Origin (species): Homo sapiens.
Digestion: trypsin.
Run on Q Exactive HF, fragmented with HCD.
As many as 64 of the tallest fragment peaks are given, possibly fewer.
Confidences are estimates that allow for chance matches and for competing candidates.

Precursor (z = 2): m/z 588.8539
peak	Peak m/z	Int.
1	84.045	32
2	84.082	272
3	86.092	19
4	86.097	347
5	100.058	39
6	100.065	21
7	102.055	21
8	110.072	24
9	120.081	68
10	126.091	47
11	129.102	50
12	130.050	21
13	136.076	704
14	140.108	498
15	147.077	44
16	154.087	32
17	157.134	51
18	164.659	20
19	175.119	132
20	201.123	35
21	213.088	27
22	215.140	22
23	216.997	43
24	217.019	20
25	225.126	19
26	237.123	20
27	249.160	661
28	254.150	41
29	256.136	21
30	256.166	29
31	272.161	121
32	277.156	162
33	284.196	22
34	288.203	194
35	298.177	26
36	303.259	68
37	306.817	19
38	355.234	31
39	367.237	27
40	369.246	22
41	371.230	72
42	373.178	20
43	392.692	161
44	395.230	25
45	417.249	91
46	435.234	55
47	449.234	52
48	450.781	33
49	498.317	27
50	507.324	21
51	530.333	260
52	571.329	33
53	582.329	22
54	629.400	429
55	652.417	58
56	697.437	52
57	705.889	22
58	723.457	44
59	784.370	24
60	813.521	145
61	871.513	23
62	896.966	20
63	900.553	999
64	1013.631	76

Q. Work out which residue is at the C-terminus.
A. Arginine [R].

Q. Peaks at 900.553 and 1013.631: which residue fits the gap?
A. The separation is 113.078, consistent with leucine or isoleucine (L/I) at residue mass 113.084.

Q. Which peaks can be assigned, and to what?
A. 175.119 y1; 288.203 y2; 417.249 y3; 530.333 y4; 629.400 y5; 813.521 y6; 900.553 y7; 450.781 y7++; 1013.631 y8; 507.324 y8++; 277.156 b2; 498.317 y8-H2O++; 249.160 a2; 201.123 int(LS); 254.150 int(SK(+56.03)-H2O); 272.161 int(SK(+56.03)); 284.196 int(K(+56.03)V); 371.230 int(SK(+56.03)V); 84.045 E-H2O immonium; 86.097 L/I immonium; 102.055 E immonium; 136.076 Y immonium

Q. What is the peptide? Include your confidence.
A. YLSK(+56.03)VLELR
Reliability: highly likely, 90%
Other possibilities: nothing close

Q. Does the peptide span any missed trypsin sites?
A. No site was missed.

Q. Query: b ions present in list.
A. b2.